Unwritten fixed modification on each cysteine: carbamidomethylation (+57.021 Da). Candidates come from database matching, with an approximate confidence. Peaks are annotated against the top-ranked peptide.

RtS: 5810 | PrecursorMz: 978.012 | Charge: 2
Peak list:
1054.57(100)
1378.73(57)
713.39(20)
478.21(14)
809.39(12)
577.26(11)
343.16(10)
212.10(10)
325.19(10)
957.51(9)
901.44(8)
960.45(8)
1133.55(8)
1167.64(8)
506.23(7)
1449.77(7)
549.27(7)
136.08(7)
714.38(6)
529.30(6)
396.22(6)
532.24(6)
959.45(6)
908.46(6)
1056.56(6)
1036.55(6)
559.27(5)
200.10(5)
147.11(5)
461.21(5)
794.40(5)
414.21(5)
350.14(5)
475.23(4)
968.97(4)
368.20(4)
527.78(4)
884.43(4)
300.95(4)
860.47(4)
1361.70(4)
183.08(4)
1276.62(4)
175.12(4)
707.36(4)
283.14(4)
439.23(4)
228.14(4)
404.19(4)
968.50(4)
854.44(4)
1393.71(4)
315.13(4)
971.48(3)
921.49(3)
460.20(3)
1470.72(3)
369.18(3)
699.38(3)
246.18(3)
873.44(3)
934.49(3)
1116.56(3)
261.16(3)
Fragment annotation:
147.11	y1 +K
246.18	y2 +V
529.30	y5 +PAD
713.39	y7 +PS
860.47	y8 +F
957.51	y9 +P
1054.57	y10 +P
527.78	y10(2+)
1167.64	y11 +L
1378.73	y13 +PN
1449.77	y14 +A
228.14	b3 +AGV
343.16	b4 +D
506.23	b5 +Y
577.26	b6 +A
901.44	b9 +PNL
1036.55	y10-H2O
1361.70	y13-NH3
884.43	b9-NH3
549.27	a6
212.10	internal-PN
325.19	internal-PNL
350.14	internal-DYA
136.08	Y immonium
Assignment: AGVDYAPNLPPFPSPADVK
Match probability: 0.99
Other candidates: nothing close
Modifications: none
Bonds covered: 12 of 18
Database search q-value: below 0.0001
From protein: Tensin-3 (TNS3, Q68CZ2)
Position in protein: 798-816
Species: Homo sapiens
Measured neutral mass: 1954.009 Da
Stretches of unproven order: A1-V3, P7-N8, P13-S14, P15-D17

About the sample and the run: The analysed material came from Homo sapiens. Digest: trypsin. Fragment spectra were generated by HCD and measured on Q Exactive.